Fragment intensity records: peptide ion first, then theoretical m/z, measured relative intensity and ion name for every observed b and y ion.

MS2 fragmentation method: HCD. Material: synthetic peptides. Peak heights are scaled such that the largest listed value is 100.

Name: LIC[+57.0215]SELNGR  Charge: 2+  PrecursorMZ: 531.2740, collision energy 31
948.457: 5.0 [y8]; 835.373: 100.0 [y7]; 675.342: 37.0 [y6]; 588.310: 12.0 [y5]; 474.732: 3.0 [y8 2+]; 459.267: 13.0 [y4]
418.190: 14.0 [y7 2+]; 387.206: 4.0 [b3]; 346.183: 6.0 [y3]; 232.140: 3.0 [y2]; 227.175: 14.0 [b2]; 175.119: 1.0 [y1]

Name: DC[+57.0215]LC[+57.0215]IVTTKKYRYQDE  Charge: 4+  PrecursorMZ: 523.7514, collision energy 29
1001.469: 5.0 [y7]; 873.374: 5.0 [y6]; 852.425: 15.0 [y13 2+]; 772.409: 39.0 [y12 2+]; 715.867: 63.0 [y11 2+]; 666.333: 100.0 [y10 2+]
659.657: 7.0 [y15 3+]; 648.982: 4.0 [b15 3+]; 615.809: 12.0 [y9 2+]; 606.314: 44.0 [y14 3+]; 568.619: 40.0 [y13 3+]; 565.285: 11.0 [y8 2+]
549.180: 26.0 [b4]; 515.275: 23.0 [y12 3+]; 477.581: 7.0 [y11 3+]; 444.558: 2.0 [y10 3+]; 389.149: 13.0 [b3]; 276.065: 40.0 [b2]
263.087: 5.0 [y2]; 148.060: 59.0 [y1]

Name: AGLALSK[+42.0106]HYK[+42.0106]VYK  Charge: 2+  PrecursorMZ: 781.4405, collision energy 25
1415.768: 24.0 [b12]; 1320.731: 17.0 [y10]; 1252.705: 59.0 [b11]; 1249.694: 38.0 [y9]; 1153.636: 37.0 [b10]; 1136.610: 100.0 [y8]
1049.578: 34.0 [y7]; 983.531: 16.0 [b9]; 879.472: 56.0 [y6]; 820.468: 18.0 [b8]; 745.922: 8.0 [y12 2+]; 742.413: 33.0 [y5]
717.411: 18.0 [y11 2+]; 660.869: 62.0 [y10 2+]; 625.351: 44.0 [y9 2+]; 579.350: 16.0 [y4]; 577.322: 25.0 [b10 2+]; 568.809: 24.0 [y8 2+]
426.271: 24.0 [b5]; 409.245: 27.0 [y3]; 313.187: 52.0 [b4]; 310.176: 55.0 [y2]; 242.150: 37.0 [b3]; 147.113: 26.0 [y1]